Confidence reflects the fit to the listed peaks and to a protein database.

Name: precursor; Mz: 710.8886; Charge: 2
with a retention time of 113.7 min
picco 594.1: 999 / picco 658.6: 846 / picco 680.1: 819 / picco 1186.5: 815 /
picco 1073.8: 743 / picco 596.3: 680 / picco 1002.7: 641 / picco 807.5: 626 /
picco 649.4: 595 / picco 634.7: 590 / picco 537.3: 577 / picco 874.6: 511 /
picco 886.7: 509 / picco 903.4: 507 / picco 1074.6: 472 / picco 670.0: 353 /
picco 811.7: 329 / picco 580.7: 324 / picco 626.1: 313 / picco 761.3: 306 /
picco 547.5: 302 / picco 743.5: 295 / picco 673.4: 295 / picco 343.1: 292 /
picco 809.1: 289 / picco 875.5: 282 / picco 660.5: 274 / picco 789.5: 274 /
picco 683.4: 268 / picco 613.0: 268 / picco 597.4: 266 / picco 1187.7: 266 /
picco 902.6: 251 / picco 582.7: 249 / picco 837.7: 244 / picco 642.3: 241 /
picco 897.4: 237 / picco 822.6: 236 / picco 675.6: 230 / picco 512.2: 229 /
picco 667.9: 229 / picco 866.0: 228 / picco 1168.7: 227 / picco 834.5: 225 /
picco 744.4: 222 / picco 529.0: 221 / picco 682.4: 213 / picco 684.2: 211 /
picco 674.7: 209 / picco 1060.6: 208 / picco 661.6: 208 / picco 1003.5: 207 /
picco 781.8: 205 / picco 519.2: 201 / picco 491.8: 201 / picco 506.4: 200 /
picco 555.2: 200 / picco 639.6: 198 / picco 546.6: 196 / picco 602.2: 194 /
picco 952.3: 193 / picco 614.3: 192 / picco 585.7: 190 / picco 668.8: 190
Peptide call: TGIAGTLFLQALES (confidence 0.99)
Modifications: none | From protein: Small ribosomal subunit protein uS4 (rpsD, Q5ZZW4) | Organism: Mesomycoplasma hyopneumoniae | Specificity: one end was not made by the enzyme
Assigned peaks: b4 at 343.1, y5 at 547.5, b7-H2O at 596.3, b7-H2O M+1 at 597.4, b7 at 614.3, y6-H2O at 642.3, y6 at 660.5, b8-H2O at 743.5, b8 at 761.3, y7 at 807.5, b9 at 874.6, b9 M+1 at 875.5, b10 at 1002.7, y10-H2O at 1060.6, b11 at 1073.8, b11 M+1 at 1074.6, b12-H2O at 1168.7, b12 at 1186.5, b12 M+1 at 1187.7

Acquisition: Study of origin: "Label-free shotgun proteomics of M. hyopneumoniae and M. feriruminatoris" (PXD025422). Species listed for the study: Mesomycoplasma hyopneumoniae 232 and Mycoplasma feriruminatoris. Enzyme used for proteolysis: trypsin. Spectra from LTQ Orbitrap Velos, fragmentation method CID. Fragment masses are of low resolution, good to about 0.5 m/z.